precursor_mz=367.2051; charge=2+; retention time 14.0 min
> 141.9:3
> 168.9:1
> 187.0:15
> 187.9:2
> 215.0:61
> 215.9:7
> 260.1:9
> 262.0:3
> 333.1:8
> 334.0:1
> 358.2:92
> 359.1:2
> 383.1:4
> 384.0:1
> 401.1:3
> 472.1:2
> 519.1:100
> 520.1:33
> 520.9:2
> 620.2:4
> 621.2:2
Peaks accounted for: none
Proposed peptide: no peptide assigned

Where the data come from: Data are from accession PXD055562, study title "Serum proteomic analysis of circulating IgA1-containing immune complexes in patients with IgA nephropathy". In terms of species, the sample is from Homo sapiens. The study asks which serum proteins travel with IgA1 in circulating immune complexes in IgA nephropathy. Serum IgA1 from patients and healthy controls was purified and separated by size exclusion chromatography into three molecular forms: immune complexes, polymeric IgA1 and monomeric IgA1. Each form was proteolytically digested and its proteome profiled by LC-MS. For digestion, trypsin was used. Spectrometer: LTQ Orbitrap Velos. Fragment tolerance: 0.5 m/z.